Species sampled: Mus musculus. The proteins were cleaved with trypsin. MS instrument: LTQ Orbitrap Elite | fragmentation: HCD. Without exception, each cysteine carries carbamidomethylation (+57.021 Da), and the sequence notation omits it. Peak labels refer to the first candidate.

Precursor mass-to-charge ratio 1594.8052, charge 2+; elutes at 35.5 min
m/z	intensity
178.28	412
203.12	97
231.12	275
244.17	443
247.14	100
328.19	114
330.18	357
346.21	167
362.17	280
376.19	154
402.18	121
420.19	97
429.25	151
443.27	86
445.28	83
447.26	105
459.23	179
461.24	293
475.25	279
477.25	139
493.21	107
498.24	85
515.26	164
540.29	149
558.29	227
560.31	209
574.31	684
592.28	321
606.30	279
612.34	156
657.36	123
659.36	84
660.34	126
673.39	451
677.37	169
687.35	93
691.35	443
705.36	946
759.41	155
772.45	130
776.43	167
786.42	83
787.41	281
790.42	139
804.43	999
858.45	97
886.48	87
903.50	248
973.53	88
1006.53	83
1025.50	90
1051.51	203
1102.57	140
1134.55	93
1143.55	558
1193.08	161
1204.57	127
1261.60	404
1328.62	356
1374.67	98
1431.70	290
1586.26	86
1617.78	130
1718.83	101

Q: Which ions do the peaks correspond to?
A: y2+ +PK = 244.17 | y7+ = 787.41 | y8+ +V = 886.48 | y11+ +GTC = 1204.57 | y12+ +G = 1261.60 | y14+ +GL = 1431.70 | y15+ +W = 1617.78 | y16+ +T = 1718.83 | y20++ = 1051.51 | y22++ +PS = 1143.55 | y23++ +V = 1193.08 | b2+ +VM = 231.12 | b3+ +V = 330.18 | b4+ +L = 443.27 | b5+ +D = 558.29 | b6+ +F = 705.36 | b7+ +V = 804.43 | b8+ +V = 903.50 | y22-H2O++ = 1134.55 | b5-H2O+ = 540.29 | b6-H2O+ = 687.35 | b7-H2O+ = 786.42 | a2+ = 203.12 | a6+ = 677.37 | a7+ = 776.43 | internal FV = 247.14 | internal VLD = 328.19 | internal FVV = 346.21 | internal DFV = 362.17 | internal LDF = 376.19 | internal MVLD = 459.23 | internal DFVV = 461.24 | internal VLDF = 475.25

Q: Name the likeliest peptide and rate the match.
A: VMVLDFVVPSPQGTTWGLGGTCVNVGCIPK (confident, 99%)

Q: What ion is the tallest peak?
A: What appears at m/z 804.43 is b7+, namely the first 7 residues (VMVLDFV), charge 1+.